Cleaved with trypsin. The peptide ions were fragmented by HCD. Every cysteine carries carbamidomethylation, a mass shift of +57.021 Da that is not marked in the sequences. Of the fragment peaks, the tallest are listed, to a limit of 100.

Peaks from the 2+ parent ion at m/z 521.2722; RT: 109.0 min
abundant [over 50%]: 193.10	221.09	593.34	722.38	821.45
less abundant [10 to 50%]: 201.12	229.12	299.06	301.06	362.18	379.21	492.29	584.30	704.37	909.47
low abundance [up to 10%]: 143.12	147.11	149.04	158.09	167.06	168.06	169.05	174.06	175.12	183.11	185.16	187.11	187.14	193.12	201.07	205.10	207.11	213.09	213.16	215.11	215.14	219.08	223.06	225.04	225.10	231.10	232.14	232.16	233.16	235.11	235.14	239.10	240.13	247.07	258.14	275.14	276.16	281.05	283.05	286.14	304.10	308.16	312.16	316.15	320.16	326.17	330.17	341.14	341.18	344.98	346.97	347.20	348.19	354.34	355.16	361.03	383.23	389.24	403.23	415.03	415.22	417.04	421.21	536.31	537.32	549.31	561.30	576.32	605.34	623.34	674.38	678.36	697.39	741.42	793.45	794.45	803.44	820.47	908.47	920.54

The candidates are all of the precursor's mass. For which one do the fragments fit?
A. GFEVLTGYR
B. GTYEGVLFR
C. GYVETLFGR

Answer: C

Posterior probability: 0.99
Annotated peaks: y1-NH3 (158.09), y1 (175.12), internal TL-CO (187.14), a2 (193.10), internal VE-CO (201.12), internal FG (205.10), internal ET-H2O (213.09), y2-NH3 (215.11), internal TL (215.14), b2 (221.09), internal VE (229.12), internal ET (231.10), y2 (232.14), internal VET-H2O (312.16), b3 (320.16), internal VET (330.17), y3-NH3 (362.18), y3 (379.21), y4 (492.29), y5 (593.34), y6-H2O (704.37), y6 (722.38), y7-H2O (803.44), y7 (821.45)